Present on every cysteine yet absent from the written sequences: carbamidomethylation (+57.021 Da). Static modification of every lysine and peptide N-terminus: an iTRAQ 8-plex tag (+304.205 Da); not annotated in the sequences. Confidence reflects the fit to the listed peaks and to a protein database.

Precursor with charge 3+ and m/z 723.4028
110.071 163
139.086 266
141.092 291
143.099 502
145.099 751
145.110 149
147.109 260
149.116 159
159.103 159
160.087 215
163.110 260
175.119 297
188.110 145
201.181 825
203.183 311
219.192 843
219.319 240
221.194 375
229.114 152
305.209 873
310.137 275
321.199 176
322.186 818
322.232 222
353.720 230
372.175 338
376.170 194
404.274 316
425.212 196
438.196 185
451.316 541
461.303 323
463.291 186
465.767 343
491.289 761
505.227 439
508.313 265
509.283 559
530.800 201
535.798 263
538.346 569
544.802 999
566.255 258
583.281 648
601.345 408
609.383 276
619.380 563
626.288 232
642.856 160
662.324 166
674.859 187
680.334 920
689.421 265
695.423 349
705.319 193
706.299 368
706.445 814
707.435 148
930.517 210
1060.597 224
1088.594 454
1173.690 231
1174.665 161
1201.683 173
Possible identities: {"RPISGDSAIM[+15.9949]NPASK": "99%"}
PTMs: oxidation on M10
Molecular formula: C78[13C]14H158N26[15N]2O29S
Theoretical neutral mass: 2167.1881 Da
Mass error: -0.7 ppm
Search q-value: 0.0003
Protein: Clathrin heavy chain (A0A1B1LJC9)
Order taken from the database: R1-D6
Fragment annotation:
451.316 → y1
538.346 → y2
609.383 → y3
706.445 → y4
353.720 → y4++
930.517 → b6
465.767 → b6++
509.283 → b7++
1088.594 → b8
544.802 → b8++
1201.683 → b9
601.345 → b9++
674.859 → b10++
1174.665 → y9-CH4SO
535.798 → b8-H2O++
1060.597 → a8
1173.690 → a9
305.209 → intact tag

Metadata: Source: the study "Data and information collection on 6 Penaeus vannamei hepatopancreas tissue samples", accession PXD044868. organism=Penaeus vannamei. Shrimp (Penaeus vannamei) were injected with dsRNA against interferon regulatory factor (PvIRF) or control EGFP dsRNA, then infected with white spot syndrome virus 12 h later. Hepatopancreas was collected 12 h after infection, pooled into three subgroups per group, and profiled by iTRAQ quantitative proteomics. Sample details: material: hepatopancreas; treatment: white spot syndrome virus infection; time: 12 h post infection. The sample was digested using trypsin. Acquired on Q Exactive HF.